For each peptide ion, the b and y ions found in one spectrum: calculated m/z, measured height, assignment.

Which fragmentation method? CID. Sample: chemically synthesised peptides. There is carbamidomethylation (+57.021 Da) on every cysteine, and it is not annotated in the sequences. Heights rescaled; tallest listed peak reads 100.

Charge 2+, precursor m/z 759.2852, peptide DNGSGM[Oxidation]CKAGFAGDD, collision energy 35
692.766; 100.00 (b14^2+)
644.750; 56.25 (y13^2+)
1141.440; 47.41 (b11)
701.772; 34.45 (y14^2+)
581.220; 30.54 (y6)
606.742; 28.30 (b12^2+)
940.383; 25.34 (y9)
937.350; 24.23 (b9)
994.372; 23.21 (b10)
635.253; 21.56 (b13^2+)
1144.440; 21.55 (y11)
652.257; 20.73 (y7)
1212.477; 20.62 (b12)
377.130; 19.29 (y4)
306.093; 16.94 (y3)
524.199; 15.56 (y5)
738.218; 15.27 (b7)
249.072; 13.87 (y2)
616.240; 12.95 (y12^2+)
866.313; 12.73 (b8)
571.224; 11.70 (b11^2+)
1288.493; 11.58 (y13)
578.188; 9.02 (b6)
1087.418; 7.42 (y10)
780.352; 6.76 (y8)
1231.472; 5.84 (y12)
544.213; 4.31 (y10^2+)
374.131; 3.26 (b4)
572.724; 2.49 (y11^2+)
431.152; 1.27 (b5)
230.077; 0.77 (b2)
470.695; 0.63 (y9^2+)
1269.499; 0.53 (b13)

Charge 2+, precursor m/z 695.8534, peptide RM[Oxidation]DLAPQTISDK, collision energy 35
603.292; 100.00 (b5)
788.415; 79.39 (y7)
972.536; 68.65 (y9)
1244.594; 64.50 (b11)
1042.535; 58.15 (b9)
349.172; 44.87 (y3)
419.171; 34.62 (b3)
563.304; 22.85 (y5)
828.403; 22.20 (b7)
929.451; 20.81 (b8)
859.452; 15.21 (y8)
462.256; 14.89 (y4)
532.255; 14.40 (b4)
262.140; 14.10 (y2)
1129.567; 12.43 (b10)
465.229; 9.27 (b8^2+)
1234.598; 6.69 (y11)
565.287; 5.89 (b10^2+)
1087.563; 5.62 (y10)
521.771; 2.25 (b9^2+)
304.144; 1.98 (b2)
414.705; 1.47 (b7^2+)
622.801; 0.21 (b11^2+)

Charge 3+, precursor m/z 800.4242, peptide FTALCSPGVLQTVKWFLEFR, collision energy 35
984.014; 100.00 (y16^2+)
903.999; 45.31 (y15^2+)
860.483; 36.94 (y14^2+)
1040.556; 24.69 (y17^2+)
783.446; 19.49 (y12^2+)
433.245; 6.16 (b4)
733.911; 5.14 (y11^2+)
751.905; 3.87 (b14^2+)
711.382; 3.67 (y5)
897.462; 3.66 (y6)
593.275; 3.65 (b5)
320.160; 3.12 (b3)
834.381; 2.72 (b8)
680.307; 2.60 (b6)
1124.625; 2.47 (y8)
249.123; 2.42 (b2)
1039.543; 2.18 (b18^2+)
322.187; 2.04 (y2)
975.021; 2.01 (b17^2+)
1025.557; 1.86 (y7)
562.816; 1.71 (y8^2+)
677.369; 1.70 (y10^2+)
513.282; 1.53 (y7^2+)
564.314; 1.36 (y4)
451.230; 1.30 (y3)
777.360; 1.27 (b7)
1174.593; 1.24 (b11)
1113.077; 1.19 (b19^2+)
918.479; 1.16 (b16^2+)
613.340; 0.95 (y9^2+)
933.450; 0.83 (b9)
1046.534; 0.76 (b10)
356.195; 0.58 (y5^2+)
844.945; 0.56 (b15^2+)
1374.709; 0.51 (b13)
1225.673; 0.31 (y9)
1275.640; 0.30 (b12)
1502.804; 0.24 (b14)
226.119; 0.23 (y3^2+)
1353.731; 0.13 (y10)

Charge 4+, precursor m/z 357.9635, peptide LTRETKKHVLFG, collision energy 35
451.938; 100.00 (b11^3+)
439.254; 38.48 (y11^3+)
332.198; 31.03 (b8^3+)
402.915; 15.65 (b10^3+)
414.758; 7.54 (y7^2+)
547.327; 5.97 (b9^2+)
310.524; 5.62 (y8^3+)
405.572; 4.79 (y10^3+)
223.108; 3.70 (y2)
500.283; 3.20 (b4)
603.870; 2.09 (b10^2+)
365.216; 1.09 (b6^2+)
365.221; 1.09 (b9^3+)
336.192; 1.05 (y3)
465.282; 0.76 (y8^2+)
572.319; 0.71 (y5)
497.793; 0.66 (b8^2+)
215.139; 0.58 (b2)
529.803; 0.37 (y9^2+)
371.240; 0.36 (b3)
350.711; 0.35 (y6^2+)
234.143; 0.33 (y6^3+)
435.260; 0.27 (y4)
250.645; 0.26 (b4^2+)
286.512; 0.20 (b7^3+)
286.663; 0.20 (y5^2+)
429.264; 0.19 (b7^2+)
601.330; 0.18 (b5)
301.169; 0.16 (b5^2+)
186.124; 0.13 (b3^2+)
700.414; 0.05 (y6)
857.520; 0.02 (b7)
828.509; 0.02 (y7)
729.425; 0.02 (b6)

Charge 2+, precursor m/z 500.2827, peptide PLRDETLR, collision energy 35
482.272; 100.00 (b4)
518.293; 76.32 (y4)
825.446; 67.09 (b7)
633.320; 51.12 (y5)
389.251; 49.58 (y3)
611.315; 45.14 (b5)
175.119; 43.38 (y1)
367.245; 35.08 (b3)
395.214; 24.21 (y6^2+)
712.362; 20.18 (b6)
451.756; 14.77 (y7^2+)
211.144; 9.71 (b2)
288.203; 6.95 (y2)
356.685; 4.89 (b6^2+)
413.227; 3.54 (b7^2+)
789.421; 2.64 (y6)
241.640; 1.66 (b4^2+)
306.161; 1.65 (b5^2+)
902.505; 0.39 (y7)
317.164; 0.12 (y5^2+)

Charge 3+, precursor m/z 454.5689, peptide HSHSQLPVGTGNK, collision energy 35
336.687; 100.00 (y7^2+)
672.367; 92.43 (y7)
345.670; 91.26 (b6^2+)
289.128; 38.55 (b5^2+)
690.332; 31.45 (b6)
449.189; 25.37 (b4)
577.248; 19.21 (b5)
476.246; 18.49 (y5)
394.196; 15.47 (b7^2+)
443.730; 13.38 (b8^2+)
575.315; 9.52 (y6)
393.229; 9.05 (y8^2+)
785.452; 6.01 (y8)
608.297; 3.58 (b12^2+)
419.225; 3.55 (y4)
225.098; 3.05 (b2)
362.157; 2.91 (b3)
500.775; 2.49 (y10^2+)
318.177; 2.01 (y3)
522.765; 1.64 (b10^2+)
472.241; 1.51 (b9^2+)
551.275; 1.43 (b11^2+)
612.820; 1.33 (y12^2+)
288.161; 0.90 (y6^2+)
181.582; 0.85 (b3^2+)
147.113; 0.63 (y1)
787.385; 0.47 (b7)
569.304; 0.44 (y11^2+)
261.156; 0.41 (y2)
913.510; 0.27 (y9)
210.116; 0.06 (y4^2+)

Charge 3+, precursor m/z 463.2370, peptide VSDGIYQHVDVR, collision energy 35
601.302; 100.00 (y10^2+)
644.818; 68.41 (y11^2+)
274.187; 24.68 (y2)
543.788; 14.48 (y9^2+)
187.108; 9.94 (b2)
557.762; 8.83 (b10^2+)
515.277; 2.94 (y8^2+)
625.342; 2.29 (y5)
302.135; 1.96 (b3)
313.174; 1.89 (y5^2+)
472.240; 1.70 (b5)
488.283; 1.55 (y4)
389.214; 1.37 (y3)
359.156; 0.84 (b4)
175.119; 0.74 (y1)
377.204; 0.73 (y6^2+)
753.400; 0.51 (y6)
916.464; 0.41 (y7)
763.362; 0.27 (b7)
458.735; 0.21 (y7^2+)
500.248; 0.20 (b9^2+)
607.296; 0.15 (b11^2+)
900.421; 0.12 (b8)
999.489; 0.05 (b9)
1114.516; 0.04 (b10)
1029.548; 0.03 (y8)
195.111; 0.02 (y3^2+)
137.597; 0.02 (y2^2+)